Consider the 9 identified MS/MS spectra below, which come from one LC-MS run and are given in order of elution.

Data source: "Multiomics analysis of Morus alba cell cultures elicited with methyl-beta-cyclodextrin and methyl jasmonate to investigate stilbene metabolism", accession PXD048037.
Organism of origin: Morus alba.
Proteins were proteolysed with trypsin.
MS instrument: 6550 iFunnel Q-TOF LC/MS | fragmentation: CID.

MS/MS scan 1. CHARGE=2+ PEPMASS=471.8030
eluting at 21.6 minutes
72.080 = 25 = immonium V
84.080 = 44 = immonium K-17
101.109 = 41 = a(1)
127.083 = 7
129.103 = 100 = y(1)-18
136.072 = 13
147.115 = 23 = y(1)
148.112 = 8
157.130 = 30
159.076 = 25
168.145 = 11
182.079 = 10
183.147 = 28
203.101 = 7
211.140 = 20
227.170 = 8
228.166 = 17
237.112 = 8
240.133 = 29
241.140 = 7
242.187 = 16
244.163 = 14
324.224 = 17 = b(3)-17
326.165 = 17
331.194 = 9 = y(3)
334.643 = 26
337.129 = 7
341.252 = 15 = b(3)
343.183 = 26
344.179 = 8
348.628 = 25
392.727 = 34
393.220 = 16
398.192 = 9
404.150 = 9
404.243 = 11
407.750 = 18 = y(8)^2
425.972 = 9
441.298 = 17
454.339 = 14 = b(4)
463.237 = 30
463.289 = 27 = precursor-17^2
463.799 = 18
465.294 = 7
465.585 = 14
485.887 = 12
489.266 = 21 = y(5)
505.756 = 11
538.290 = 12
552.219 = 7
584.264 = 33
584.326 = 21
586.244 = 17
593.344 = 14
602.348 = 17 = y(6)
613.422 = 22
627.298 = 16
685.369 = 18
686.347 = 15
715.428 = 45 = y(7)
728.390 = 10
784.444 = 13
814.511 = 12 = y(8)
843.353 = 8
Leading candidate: KVIISAPSK 99%
Molecular formula: C43H79N11O12 | Calculated mass: 941.5910 Da

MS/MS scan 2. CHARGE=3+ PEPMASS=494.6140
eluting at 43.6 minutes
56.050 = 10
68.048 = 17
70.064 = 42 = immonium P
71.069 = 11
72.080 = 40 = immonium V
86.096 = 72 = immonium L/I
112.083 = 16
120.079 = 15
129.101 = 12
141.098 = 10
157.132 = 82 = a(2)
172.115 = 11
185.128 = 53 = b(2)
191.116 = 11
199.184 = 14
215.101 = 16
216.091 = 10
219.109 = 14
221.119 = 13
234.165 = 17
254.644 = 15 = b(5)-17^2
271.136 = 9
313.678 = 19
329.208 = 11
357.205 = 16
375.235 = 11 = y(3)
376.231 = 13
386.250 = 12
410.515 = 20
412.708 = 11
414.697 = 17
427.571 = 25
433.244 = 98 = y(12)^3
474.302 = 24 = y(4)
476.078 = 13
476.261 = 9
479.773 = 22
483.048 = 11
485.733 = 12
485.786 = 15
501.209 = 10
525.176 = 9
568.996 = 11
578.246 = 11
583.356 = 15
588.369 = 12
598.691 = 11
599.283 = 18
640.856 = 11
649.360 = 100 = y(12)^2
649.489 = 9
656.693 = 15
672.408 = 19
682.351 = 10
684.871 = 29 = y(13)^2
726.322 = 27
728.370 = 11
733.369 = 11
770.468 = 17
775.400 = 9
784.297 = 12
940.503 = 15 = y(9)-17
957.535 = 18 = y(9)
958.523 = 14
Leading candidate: IAPDKPLDSAVLSR 90%
Molecular formula: C65H112N18O21 | Calculated mass: 1480.8249 Da

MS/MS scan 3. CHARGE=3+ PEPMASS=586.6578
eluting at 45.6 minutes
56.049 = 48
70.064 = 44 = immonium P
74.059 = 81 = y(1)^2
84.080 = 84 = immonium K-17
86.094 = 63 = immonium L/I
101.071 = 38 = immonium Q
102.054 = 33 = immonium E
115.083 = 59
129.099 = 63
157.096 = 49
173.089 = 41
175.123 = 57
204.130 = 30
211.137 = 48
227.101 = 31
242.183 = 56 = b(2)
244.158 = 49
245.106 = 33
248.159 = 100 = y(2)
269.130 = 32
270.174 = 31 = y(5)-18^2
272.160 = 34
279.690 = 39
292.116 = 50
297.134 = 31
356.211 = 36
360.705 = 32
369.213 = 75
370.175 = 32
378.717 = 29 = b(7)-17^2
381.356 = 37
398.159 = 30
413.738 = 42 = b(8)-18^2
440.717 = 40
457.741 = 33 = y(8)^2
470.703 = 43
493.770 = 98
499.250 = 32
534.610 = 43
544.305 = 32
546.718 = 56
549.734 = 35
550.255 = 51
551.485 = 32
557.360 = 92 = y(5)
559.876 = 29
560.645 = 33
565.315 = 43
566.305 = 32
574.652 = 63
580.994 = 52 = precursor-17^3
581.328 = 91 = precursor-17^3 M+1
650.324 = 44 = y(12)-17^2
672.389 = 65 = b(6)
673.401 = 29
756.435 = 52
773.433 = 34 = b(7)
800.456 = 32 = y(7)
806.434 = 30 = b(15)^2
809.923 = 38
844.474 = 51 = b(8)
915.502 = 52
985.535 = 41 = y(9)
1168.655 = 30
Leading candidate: KLSIETTANQDPLVTK 99%
Molecular formula: C76H132N20O27 | Calculated mass: 1756.9571 Da

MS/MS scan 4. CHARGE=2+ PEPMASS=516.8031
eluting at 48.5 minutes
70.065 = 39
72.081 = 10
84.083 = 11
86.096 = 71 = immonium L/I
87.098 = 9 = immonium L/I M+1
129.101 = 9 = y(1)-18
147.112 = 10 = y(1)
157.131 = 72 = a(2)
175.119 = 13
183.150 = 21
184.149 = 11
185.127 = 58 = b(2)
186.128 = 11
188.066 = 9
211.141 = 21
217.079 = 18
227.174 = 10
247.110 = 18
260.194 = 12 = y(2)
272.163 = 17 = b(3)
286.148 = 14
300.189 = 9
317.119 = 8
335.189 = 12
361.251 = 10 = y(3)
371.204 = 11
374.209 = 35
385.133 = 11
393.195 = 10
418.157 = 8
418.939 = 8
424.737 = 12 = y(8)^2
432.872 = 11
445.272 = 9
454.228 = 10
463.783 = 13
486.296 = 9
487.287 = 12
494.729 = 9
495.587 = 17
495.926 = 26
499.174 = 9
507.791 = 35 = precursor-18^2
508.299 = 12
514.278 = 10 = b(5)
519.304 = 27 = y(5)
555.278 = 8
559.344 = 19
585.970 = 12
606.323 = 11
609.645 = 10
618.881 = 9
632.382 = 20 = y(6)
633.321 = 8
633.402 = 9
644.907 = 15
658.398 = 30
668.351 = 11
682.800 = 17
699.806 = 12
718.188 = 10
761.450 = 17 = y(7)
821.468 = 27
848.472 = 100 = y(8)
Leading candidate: ALSELASTLK 99%
Molecular formula: C45H81N11O16 | Calculated mass: 1031.5863 Da

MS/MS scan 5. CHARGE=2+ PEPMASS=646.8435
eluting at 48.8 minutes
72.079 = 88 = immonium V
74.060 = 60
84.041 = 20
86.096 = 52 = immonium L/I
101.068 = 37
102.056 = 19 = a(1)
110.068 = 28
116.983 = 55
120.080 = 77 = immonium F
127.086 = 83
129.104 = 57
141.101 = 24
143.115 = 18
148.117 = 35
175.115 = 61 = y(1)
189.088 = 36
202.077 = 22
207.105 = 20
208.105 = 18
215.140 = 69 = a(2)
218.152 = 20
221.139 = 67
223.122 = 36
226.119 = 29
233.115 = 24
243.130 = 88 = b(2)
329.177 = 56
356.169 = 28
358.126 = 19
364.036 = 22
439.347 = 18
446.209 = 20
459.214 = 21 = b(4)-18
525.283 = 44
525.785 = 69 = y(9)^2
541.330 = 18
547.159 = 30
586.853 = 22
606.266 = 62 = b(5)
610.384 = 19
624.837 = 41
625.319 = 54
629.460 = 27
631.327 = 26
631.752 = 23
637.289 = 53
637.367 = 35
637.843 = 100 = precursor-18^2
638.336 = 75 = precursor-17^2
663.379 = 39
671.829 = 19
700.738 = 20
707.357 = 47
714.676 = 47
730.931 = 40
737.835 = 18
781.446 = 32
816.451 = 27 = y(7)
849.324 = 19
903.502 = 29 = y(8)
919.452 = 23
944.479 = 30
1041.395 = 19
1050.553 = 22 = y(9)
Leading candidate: ELFSEVGDLKR 90%
Molecular formula: C57H93N15O19 | Calculated mass: 1291.6772 Da

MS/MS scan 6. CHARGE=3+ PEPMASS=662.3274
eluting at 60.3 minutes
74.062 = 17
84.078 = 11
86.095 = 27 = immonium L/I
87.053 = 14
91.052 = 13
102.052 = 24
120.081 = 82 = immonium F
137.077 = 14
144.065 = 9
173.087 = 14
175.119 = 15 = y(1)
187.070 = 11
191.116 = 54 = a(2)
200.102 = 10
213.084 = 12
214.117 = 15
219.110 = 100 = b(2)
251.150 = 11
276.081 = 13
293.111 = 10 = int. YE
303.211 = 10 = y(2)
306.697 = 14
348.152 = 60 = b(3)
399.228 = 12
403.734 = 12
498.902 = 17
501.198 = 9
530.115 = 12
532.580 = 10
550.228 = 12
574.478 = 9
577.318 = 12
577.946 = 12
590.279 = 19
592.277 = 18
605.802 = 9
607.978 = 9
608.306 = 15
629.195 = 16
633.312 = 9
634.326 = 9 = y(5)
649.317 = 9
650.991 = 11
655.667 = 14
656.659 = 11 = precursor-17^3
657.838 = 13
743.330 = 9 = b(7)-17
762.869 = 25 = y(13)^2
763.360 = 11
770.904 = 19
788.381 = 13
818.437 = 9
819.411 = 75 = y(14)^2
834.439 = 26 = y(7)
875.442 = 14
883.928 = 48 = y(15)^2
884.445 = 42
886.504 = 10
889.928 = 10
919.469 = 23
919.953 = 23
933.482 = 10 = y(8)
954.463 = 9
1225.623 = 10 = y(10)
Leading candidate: FAEINNAYEVLSDSEKR 99%
Molecular formula: C86H133N23O31 | Calculated mass: 1983.9538 Da

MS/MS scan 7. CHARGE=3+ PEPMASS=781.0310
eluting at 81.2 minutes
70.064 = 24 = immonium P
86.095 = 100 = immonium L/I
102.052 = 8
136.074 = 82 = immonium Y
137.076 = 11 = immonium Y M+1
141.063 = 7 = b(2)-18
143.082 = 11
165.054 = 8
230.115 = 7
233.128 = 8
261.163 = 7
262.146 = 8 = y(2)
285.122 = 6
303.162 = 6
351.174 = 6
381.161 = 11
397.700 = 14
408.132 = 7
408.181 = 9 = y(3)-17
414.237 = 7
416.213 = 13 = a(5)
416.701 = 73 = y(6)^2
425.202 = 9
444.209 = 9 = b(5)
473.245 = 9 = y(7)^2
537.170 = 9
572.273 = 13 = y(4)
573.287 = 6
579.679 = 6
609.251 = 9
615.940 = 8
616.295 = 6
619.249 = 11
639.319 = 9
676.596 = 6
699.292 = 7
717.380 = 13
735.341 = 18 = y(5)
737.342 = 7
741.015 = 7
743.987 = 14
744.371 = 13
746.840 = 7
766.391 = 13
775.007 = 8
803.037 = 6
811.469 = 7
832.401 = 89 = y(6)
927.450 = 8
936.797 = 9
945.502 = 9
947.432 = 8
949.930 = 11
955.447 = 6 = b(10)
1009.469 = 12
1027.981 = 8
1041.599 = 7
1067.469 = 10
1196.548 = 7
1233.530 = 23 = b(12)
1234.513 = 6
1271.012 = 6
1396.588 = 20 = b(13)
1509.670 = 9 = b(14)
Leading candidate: ASEGVGPVEEYDYLPYFYSR 90%
Molecular formula: C109H149N23O35 | Calculated mass: 2340.0586 Da

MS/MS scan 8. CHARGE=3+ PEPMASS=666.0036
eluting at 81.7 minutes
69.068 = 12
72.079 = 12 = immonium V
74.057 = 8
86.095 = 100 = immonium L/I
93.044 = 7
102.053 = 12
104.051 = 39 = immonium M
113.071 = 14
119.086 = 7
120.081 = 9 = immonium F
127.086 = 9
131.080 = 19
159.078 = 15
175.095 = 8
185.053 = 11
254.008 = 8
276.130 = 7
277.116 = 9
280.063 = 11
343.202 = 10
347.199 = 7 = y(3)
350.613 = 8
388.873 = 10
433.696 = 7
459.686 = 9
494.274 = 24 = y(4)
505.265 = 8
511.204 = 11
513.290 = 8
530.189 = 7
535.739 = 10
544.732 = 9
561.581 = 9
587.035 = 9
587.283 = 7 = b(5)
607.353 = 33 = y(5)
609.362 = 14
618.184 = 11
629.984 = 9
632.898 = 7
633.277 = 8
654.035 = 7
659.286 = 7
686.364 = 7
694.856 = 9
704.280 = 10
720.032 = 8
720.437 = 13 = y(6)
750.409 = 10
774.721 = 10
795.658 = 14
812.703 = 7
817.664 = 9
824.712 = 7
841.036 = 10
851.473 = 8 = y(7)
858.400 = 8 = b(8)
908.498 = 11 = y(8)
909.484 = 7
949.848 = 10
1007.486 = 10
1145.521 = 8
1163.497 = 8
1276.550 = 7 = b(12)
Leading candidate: IAEC(cam)LVGDETGMIIFTAR 99%
Molecular formula: C86H142N22O28S2 | Calculated mass: 1994.9805 Da

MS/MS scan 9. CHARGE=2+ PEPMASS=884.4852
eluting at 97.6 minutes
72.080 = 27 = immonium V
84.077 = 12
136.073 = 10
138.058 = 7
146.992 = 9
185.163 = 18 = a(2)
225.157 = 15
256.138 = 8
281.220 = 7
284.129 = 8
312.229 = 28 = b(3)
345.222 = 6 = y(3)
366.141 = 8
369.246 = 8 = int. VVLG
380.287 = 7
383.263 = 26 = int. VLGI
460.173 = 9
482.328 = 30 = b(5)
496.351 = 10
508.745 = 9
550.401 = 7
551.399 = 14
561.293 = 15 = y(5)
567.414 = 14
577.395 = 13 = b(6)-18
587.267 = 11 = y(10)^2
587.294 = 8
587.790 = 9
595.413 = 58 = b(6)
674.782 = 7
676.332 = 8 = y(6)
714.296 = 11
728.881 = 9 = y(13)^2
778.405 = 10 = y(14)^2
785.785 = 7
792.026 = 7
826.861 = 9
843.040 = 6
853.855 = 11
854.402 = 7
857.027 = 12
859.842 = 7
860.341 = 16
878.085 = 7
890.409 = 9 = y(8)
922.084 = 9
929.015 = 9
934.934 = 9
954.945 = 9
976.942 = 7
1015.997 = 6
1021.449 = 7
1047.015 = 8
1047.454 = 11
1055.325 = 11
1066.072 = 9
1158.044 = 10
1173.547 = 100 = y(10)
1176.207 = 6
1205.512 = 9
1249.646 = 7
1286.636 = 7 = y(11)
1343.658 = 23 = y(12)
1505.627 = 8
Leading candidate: LVVLGIPWDVDTDGLR 99%
Molecular formula: C81H130N20O24 | Calculated mass: 1766.9567 Da